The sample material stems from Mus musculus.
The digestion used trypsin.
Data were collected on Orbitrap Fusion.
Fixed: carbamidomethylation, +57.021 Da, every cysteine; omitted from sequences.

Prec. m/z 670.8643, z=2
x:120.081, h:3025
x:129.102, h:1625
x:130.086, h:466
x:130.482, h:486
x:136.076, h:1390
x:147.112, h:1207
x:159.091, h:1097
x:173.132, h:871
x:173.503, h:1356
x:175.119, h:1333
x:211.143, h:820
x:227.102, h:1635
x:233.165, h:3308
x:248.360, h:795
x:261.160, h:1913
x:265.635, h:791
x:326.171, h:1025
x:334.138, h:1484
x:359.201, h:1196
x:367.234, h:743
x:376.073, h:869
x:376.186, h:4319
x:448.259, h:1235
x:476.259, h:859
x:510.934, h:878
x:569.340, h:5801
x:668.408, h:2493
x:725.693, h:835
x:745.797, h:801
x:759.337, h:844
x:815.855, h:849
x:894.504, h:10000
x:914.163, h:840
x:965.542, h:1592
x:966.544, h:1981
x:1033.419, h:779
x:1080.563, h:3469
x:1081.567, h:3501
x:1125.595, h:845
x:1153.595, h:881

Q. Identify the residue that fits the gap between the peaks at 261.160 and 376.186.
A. The distance between the peaks is 115.026, which fits the residue mass of aspartate (D), 115.027.

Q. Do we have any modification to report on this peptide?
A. Nope.

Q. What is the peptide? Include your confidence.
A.
1. LFDAPEVPLPSR [0.99]

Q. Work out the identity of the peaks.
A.
ion	m/z
imm(F)	120.081
y1	175.119
internal PL	211.143
internal PE	227.102
a2	233.165
b2	261.160
internal PEV	326.171
internal FDA	334.138
y3	359.201
b3	376.186
y5	569.340
y6	668.408
y8	894.504
y9	965.542
y10	1080.563
y10 isotope	1081.567

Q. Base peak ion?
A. The signal at m/z 894.504 is annotated y8: the last 8 residues (PEVPLPSR), charge 1+.

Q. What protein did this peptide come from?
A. Serine/threonine-protein kinase mTOR (Mtor, Q9JLN9), residues 1121 to 1132.